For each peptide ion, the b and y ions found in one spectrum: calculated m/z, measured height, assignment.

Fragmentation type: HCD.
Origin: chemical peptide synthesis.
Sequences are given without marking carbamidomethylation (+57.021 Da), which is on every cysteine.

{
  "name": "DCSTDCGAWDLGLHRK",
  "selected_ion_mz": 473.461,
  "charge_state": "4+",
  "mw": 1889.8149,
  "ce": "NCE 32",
  "MZ": [147.113, 220.640, 276.065, 280.168, 303.214, 305.693, 362.235, 363.097, 419.748, 440.273, 464.145, 512.788, 548.307, 553.357, 576.817, 579.172, 610.378, 656.833, 714.346, 723.462, 796.224, 838.489, 1024.569],
  "rel": [0.322, 0.038, 0.372, 0.035, 0.105, 0.087, 0.386, 0.094, 0.380, 0.208, 0.073, 1.000, 0.366, 0.083, 0.585, 0.162, 0.547, 0.069, 0.060, 0.298, 0.078, 0.307, 0.046],
  "label": ["y1", "y3^2+", "b2", "y7^3+", "y2", "y5^2+", "y6^2+", "b3", "y7^2+", "y3", "b4", "y8^2+", "y9^2+", "y4", "y10^2+", "b5", "y5", "y11^2+", "y12^2+", "y6", "b7", "y7", "y8"]
}

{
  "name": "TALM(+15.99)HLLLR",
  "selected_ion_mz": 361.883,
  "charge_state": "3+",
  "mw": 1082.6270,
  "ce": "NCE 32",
  "MZ": [173.092, 175.119, 285.639, 286.176, 288.203, 326.219, 399.736, 401.287, 433.212, 456.278, 491.797, 514.371, 570.270, 651.430, 798.465],
  "rel": [0.238, 0.488, 0.004, 0.020, 0.236, 0.878, 0.253, 0.727, 0.007, 0.068, 0.047, 1.000, 0.011, 0.900, 0.068],
  "label": ["b2", "y1", "b5^2+", "b3", "y2", "y5^2+", "y6^2+", "y3", "b4", "y7^2+", "y8^2+", "y4", "b5", "y5", "y6"]
}

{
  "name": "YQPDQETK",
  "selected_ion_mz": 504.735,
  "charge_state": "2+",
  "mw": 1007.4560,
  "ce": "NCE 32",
  "MZ": [147.113, 248.160, 292.129, 359.174, 377.203, 505.262, 620.289, 717.341],
  "rel": [0.013, 0.055, 0.237, 0.087, 0.026, 0.108, 0.037, 1.000],
  "label": ["y1", "y2", "b2", "y6^2+", "y3", "y4", "y5", "y6"]
}